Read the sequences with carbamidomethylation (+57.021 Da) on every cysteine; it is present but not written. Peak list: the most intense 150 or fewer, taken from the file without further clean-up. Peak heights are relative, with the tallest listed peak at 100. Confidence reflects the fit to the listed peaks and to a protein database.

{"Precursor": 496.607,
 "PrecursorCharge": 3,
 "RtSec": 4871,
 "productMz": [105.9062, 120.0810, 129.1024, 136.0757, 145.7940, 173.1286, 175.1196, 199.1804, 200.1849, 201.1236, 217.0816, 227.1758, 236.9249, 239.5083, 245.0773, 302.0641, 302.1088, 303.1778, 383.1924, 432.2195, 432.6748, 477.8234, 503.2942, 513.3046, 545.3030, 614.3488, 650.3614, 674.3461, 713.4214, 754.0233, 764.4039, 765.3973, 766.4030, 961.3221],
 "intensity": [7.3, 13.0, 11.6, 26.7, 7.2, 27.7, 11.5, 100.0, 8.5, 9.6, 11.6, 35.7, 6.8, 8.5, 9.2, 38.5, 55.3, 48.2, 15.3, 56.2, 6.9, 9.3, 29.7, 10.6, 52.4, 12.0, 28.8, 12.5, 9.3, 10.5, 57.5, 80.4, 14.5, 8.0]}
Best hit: N[+0.9840]GLKVTVTELEGAR
Conf.: strong
Calculated mass: 1486.7991 Da; Share of listed intensity explained: 25%; Cleavages seen: 8 of 13; Order not shown by the fragments: N1-V5, G12-A13
Matched peaks: 175.12 y1; 303.18 y3; 432.22 y4; 513.30 b5; 545.30 y5; 614.35 b6; 674.35 y6; 713.42 b7

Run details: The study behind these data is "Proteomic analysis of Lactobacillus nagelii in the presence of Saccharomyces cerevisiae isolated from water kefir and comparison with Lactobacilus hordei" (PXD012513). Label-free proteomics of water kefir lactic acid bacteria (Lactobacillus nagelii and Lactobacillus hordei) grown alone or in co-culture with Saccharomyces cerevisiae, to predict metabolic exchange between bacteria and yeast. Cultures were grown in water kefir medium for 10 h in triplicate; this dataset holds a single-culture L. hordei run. Proteolytic enzyme: trypsin. Data were collected with HCD fragmentation on Q Exactive HF.